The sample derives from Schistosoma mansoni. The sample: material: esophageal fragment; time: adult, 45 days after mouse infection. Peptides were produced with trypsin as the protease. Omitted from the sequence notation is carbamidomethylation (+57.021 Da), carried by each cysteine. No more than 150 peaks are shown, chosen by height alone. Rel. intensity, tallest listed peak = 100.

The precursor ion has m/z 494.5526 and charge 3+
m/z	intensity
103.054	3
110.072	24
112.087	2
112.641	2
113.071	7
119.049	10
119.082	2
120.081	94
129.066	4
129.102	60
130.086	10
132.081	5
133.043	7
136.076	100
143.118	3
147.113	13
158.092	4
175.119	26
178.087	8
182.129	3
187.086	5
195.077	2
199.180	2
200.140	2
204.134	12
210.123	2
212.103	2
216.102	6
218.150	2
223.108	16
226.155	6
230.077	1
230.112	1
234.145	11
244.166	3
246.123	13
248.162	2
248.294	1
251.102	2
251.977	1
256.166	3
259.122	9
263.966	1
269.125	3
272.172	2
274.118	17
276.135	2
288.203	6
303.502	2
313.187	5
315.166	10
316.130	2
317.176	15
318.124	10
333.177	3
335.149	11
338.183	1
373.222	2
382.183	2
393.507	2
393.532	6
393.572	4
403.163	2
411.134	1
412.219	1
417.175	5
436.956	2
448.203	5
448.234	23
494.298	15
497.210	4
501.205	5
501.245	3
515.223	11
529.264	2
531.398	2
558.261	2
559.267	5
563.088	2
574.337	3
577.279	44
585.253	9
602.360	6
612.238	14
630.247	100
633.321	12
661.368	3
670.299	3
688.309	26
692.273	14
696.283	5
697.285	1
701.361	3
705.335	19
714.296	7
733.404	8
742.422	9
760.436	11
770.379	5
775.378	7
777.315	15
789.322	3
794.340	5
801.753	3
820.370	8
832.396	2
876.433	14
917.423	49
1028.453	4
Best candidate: ERNDDFQEICR, 99%
Modifications: only the fixed ones | Calculated mass: 1480.6365 Da | Bond coverage: 7 of 10 | Species: Schistosoma mansoni
Identified fragments: imm. R-NH3 112.087; imm. F 120.081; imm. C(cam) 133.043; y1-NH3 158.092; y1 175.119; b2-NH3 269.125; y2-NH3 318.124; y2 335.149; b3-H2O 382.183; int. EIC 403.163; y3 448.234; b4-H2O 497.210; int. RNDD 501.205; b4 515.223; y4-H2O 559.267; y4 577.279; b5-H2O 612.238; b5 630.247; y5-NH3 688.309; y5 705.335; b6 777.315